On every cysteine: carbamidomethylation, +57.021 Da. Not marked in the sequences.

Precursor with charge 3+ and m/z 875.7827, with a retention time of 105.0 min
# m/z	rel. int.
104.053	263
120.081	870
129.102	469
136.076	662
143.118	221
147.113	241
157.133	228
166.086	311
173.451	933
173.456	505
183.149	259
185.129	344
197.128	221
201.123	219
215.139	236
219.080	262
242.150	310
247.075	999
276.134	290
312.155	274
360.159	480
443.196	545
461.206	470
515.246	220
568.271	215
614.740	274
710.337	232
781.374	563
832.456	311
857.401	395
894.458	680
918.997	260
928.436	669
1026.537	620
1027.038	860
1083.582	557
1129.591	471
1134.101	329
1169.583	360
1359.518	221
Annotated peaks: 147.113 is y1 +K | 568.271 is y5 | 857.401 is y8 +STT | 928.436 is y9 +A | 185.129 is b2 +AL | 515.246 is b5 +QSD | 129.102 is y1-H2O | 157.133 is a2 | 136.076 is imm(Y)
Sequence: ALQSDIASLLTELDNIASTTSYNGK
Confidence: probable
Next best: none
Formula: C112H185N29O43
Calculated mass: 2624.3181 Da
Explained intensity: 20%
Bond coverage: 6 of 24
Protein: Flagellin (SMUL_3194, A0AA86AP01)

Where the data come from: Organisms in this study: Sulfurospirillum multivorans and Sulfurospirillum cavolei NBRC 109482. Sample conditions: material: cells; extract: crude extract, short SDS gel cleanup. The peptides result from digestion with trypsin. Peptides were fragmented with HCD and the spectra were recorded on Orbitrap Fusion.